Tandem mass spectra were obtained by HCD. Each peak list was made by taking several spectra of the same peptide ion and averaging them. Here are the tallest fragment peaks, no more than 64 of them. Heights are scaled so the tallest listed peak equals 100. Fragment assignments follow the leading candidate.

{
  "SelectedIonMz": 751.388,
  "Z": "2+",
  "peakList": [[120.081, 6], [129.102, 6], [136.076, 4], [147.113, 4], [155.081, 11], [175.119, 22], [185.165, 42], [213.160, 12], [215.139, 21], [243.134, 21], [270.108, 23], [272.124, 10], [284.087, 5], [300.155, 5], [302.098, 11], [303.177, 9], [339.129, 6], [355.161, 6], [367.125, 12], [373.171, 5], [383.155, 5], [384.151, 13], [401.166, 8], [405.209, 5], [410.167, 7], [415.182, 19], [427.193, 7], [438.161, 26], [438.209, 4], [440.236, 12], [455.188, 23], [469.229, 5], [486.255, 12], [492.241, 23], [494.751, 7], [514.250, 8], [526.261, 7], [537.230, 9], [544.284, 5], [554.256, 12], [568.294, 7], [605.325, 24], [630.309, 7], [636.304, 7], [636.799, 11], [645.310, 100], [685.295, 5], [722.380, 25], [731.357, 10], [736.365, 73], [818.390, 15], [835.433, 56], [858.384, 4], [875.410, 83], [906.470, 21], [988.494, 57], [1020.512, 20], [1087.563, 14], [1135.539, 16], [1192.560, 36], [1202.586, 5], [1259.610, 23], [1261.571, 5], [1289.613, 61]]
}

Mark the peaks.
int. PG (155.081), y1 (175.119), a2 (185.165), b2 (213.160), int. PGD (270.108), int. PGDN (384.151), y3 (405.209), int. PGDNA (455.188), y4 (492.241), int. PGDNAV (554.256), y5 (605.325), y12-H2O²⁺ (636.304), y12-NH3²⁺ (636.799), y12²⁺ (645.310), y6 (736.365), y7 (835.433), y8 (906.470), y9 (1020.512), y10 (1135.539), y11 (1192.560), y12 (1289.613)

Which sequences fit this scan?
VIPGDNAVMLSTER, 99%

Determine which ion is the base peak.
At m/z 645.310: y12²⁺, corresponding to the last 12 residues (PGDNAVMLSTER), charge 2+.

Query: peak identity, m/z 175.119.
The signal at m/z 175.119 is annotated y1: the last residue (R), charge 1+.

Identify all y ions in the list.
y1, y3, y4, y5, y6, y7, y8, y9, y10, y11 and y12.